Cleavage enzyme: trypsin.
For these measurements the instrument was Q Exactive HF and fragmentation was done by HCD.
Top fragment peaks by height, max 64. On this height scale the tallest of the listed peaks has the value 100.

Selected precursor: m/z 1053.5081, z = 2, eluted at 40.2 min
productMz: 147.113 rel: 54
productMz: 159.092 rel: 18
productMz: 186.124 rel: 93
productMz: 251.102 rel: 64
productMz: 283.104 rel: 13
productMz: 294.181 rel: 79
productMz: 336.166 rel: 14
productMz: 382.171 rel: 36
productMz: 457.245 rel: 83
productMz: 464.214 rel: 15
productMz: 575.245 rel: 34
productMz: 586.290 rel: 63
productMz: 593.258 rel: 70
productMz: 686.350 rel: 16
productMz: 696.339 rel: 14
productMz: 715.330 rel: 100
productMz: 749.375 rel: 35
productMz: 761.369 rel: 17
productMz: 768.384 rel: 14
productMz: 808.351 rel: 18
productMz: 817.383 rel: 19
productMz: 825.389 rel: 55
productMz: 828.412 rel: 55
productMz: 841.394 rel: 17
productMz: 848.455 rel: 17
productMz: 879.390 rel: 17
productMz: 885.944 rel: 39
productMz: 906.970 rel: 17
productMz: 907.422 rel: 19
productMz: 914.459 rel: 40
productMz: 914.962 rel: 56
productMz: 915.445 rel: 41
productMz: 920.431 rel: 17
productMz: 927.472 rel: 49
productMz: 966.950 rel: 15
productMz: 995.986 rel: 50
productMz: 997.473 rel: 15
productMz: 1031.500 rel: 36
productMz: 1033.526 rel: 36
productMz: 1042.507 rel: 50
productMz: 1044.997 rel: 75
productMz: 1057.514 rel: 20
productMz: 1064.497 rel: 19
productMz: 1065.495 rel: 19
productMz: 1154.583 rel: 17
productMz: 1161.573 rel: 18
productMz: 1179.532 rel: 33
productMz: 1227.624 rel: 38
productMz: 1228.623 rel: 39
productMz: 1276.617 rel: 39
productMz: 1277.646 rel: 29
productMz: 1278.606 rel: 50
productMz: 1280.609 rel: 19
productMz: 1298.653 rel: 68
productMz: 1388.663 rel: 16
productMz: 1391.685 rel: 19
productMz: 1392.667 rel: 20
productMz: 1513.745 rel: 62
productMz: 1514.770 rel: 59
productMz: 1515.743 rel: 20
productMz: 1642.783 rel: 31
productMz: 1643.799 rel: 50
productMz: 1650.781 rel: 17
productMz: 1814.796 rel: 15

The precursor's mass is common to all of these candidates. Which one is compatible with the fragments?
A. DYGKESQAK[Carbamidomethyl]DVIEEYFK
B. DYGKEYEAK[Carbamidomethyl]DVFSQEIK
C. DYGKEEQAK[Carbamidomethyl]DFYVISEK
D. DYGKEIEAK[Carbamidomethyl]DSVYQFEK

Best fit: A
Matched ions (b and y): 25 for A, 8 for B, 8 for C and 9 for D.

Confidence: 0.90
Annotated peaks: [(715.330, "y5"), (186.124, "int(GK)"), (457.245, "y3"), (294.181, "y2"), (1044.997, "precursor-NH3 2+"), (593.258, "b5"), (1298.653, "y10"), (251.102, "a2"), (586.290, "y4"), (1513.745, "y12"), (914.962, "y15 2+ 13C"), (825.389, "b14 2+"), (828.412, "y6"), (147.113, "y1"), (995.986, "y16 2+"), (1643.799, "y13 13C"), (1278.606, "b11"), (1042.507, "y8"), (927.472, "y7"), (914.459, "y15 2+"), (1228.623, "y9 13C"), (885.944, "y14 2+"), (1227.624, "y9"), (575.245, "b5-H2O"), (1179.532, "b10"), (1642.783, "y13"), (1065.495, "b9 13C"), (1391.685, "b12"), (1064.497, "b9"), (808.351, "b7"), (879.390, "b8"), (464.214, "b4"), (696.339, "b12 2+")]